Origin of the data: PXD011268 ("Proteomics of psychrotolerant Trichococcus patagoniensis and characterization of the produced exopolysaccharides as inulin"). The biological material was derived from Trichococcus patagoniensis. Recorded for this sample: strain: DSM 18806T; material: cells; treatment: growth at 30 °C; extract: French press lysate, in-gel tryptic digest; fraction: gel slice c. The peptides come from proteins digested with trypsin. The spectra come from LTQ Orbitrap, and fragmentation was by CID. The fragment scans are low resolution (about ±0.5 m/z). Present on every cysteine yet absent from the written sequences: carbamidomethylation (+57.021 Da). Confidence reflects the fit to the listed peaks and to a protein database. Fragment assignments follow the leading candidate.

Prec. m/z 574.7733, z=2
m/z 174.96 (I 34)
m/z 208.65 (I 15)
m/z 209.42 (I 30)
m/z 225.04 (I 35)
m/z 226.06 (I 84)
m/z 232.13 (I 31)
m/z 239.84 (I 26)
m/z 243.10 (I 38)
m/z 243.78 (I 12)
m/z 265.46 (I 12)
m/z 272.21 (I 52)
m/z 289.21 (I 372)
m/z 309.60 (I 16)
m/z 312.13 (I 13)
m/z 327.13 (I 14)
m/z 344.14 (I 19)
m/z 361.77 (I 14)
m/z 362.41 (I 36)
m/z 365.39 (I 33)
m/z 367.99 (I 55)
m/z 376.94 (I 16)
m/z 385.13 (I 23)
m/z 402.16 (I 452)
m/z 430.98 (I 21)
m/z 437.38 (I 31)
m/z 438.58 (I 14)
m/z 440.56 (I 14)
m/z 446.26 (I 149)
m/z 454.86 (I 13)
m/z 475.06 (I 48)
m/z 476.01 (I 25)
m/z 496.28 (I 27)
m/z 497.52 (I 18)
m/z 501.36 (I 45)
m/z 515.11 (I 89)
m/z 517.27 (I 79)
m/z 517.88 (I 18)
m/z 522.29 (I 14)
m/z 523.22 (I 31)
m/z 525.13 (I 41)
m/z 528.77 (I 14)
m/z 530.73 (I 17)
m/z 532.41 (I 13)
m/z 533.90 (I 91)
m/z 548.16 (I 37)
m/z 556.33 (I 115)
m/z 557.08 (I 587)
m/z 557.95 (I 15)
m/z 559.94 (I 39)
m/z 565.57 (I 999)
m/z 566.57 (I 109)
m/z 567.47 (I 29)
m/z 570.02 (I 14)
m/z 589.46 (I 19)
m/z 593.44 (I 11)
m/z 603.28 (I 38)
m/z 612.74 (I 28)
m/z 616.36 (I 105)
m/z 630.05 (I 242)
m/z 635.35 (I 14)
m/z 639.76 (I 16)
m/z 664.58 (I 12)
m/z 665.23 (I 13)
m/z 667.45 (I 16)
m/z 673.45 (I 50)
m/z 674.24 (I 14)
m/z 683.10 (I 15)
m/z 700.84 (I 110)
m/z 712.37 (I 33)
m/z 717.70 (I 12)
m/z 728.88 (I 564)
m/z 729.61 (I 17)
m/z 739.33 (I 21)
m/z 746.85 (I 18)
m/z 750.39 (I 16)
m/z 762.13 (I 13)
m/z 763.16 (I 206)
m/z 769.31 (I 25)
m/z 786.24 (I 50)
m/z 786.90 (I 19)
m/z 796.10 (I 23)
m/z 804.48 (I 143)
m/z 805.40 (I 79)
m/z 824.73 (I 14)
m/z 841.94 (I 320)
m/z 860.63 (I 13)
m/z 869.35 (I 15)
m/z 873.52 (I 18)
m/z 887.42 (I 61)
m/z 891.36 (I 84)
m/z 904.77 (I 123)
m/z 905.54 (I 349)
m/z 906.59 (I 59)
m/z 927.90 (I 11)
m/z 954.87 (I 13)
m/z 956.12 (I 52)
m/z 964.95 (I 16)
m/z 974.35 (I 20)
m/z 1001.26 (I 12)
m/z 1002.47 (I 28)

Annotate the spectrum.
174.96 = y1, 289.21 = y2, 402.16 = y3, 616.36 = y5, 763.16 = y6, 891.36 = y7, 446.26 = y7++, 272.21 = y2-NH3, 385.13 = y3-NH3, 1002.47 = y8-NH3, 367.99 = b3-H2O, 515.11 = b4-H2O, 630.05 = b5-H2O, 565.57 = p-H2O++

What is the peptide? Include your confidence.
EQQM[+15.9949]DVINR 0.99

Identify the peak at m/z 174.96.
That peak, m/z 174.96, is y1: the last residue (R), charge 1+.

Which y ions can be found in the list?
y1, y2, y3, y5, y6 and y7.